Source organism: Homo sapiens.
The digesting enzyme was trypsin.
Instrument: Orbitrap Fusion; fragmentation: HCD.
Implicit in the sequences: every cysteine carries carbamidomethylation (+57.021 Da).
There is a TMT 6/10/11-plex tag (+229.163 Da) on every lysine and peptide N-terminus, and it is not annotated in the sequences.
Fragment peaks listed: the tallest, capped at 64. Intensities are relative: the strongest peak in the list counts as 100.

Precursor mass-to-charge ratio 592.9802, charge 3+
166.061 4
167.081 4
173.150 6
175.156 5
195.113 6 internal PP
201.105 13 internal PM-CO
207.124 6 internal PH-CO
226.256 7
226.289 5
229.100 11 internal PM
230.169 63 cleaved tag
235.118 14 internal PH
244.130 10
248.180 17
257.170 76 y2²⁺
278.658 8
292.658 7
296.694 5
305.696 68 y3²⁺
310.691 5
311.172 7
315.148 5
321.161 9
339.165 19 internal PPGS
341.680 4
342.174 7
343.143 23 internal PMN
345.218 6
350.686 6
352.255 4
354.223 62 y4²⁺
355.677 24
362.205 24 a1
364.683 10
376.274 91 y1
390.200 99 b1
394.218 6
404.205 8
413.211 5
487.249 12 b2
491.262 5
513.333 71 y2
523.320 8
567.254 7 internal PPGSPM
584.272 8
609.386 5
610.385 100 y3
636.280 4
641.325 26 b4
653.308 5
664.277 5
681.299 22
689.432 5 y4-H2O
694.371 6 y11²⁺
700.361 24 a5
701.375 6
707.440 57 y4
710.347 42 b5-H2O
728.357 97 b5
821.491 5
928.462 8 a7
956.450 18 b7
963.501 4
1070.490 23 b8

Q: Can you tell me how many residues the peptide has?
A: It contains 12 residues.

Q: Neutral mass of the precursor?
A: 1775.919 Da, obtained as 3 × (m/z − 1.00728).

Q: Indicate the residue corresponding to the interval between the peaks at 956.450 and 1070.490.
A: Difference 114.040, in line with asparagine (N) (residue mass 114.043).

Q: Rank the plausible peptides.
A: CPPGSPMNPPHK - 99%

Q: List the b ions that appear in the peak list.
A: b1, b2, b4, b5, b7 and b8.

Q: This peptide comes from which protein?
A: Endothelin-converting enzyme 1 (ECE1, P42892), residues 755 to 766.

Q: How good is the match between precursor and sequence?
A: Compared with the calculated m/z (592.9812), the error amounts to -1.6 ppm.